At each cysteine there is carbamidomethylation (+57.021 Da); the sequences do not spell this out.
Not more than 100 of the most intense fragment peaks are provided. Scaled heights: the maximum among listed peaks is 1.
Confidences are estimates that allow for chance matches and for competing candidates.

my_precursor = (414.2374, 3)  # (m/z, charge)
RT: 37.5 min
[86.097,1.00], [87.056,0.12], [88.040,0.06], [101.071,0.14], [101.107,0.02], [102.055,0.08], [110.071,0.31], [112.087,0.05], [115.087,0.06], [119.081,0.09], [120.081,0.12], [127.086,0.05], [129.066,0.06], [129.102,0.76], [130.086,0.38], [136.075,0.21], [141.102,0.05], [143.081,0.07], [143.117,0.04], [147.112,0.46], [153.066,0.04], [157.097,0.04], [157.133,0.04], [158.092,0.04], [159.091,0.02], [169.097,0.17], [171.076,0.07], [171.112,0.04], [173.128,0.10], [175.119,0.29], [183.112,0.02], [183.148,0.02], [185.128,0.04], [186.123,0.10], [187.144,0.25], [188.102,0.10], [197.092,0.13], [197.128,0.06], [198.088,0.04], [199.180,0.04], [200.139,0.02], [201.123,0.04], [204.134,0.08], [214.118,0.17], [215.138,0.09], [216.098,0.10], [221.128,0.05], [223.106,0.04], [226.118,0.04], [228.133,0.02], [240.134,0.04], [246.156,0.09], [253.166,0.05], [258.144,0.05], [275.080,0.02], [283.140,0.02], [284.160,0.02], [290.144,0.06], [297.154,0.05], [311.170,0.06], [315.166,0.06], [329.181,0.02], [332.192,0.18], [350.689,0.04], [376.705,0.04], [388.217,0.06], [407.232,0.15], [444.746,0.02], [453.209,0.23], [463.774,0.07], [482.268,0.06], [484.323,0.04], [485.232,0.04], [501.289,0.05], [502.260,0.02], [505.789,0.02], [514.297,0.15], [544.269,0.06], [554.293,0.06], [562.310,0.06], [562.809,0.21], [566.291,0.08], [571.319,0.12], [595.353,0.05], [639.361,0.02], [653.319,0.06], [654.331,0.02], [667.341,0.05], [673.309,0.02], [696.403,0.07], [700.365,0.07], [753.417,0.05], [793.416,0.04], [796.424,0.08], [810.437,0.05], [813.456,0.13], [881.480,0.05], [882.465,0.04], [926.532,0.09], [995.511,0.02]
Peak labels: 147.112: y1 +K; 332.192: y3 +GQ; 544.269: y5 +PD; 700.365: y6 +R; 350.689: y6(2+); 813.456: y7 +I; 407.232: y7(2+); 926.532: y8 +L; 463.774: y8(2+); 514.297: y9(2+) +T; 571.319: y10(2+) +N; 214.118: b2 +VN; 315.166: b3 +T; 129.102: y1-H2O; 130.086: y1-NH3; 258.144: y2-NH3; 796.424: y7-NH3; 505.789: y9-NH3(2+); 562.310: y10-H2O(2+); 562.809: y10-NH3(2+); 197.092: b2-NH3; 297.154: b3-H2O; 186.123: a2; 311.170: internal NTL-H2O; 329.181: internal NTL; 482.268: internal IRPD; 484.323: internal TLIR; 86.097: Imm-L/I; 87.056: Imm-N; 88.040: Imm-D; 101.071: Imm-Q; 101.107: Imm-K; 112.087: Imm-R-NH3
Best match: VNTLIRPDGQK
Est. probability: 0.99
Alternatives: -
Modified residues: none
Formula: C53H93N17O17
Precursor error: -2.5 ppm
Share of listed intensity explained: 53%
Bonds covered: 8 of 10
Measured neutral mass: 1239.690 Da
Order taken from the database: P7-D8, G9-Q10

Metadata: Shipboard incubation experiments with natural coastal Antarctic phytoplankton communities tested whether zinc, iron and vitamin B12 limit growth. Seawater was amended with iron, zinc, B12, combinations, or the iron chelator desferrioxamine B, and the biomass was analysed by metaproteomics to detect zinc and iron stress proteins. Conditions of this sample: organism: marine phytoplankton community (marine metagenome); material: seawater particulate biomass on GFF filter; setting: coastal Antarctic surface ocean, shipboard incubation; treatment: zinc. Proteins were proteolysed with trypsin. Mass spectrometer: Orbitrap Fusion.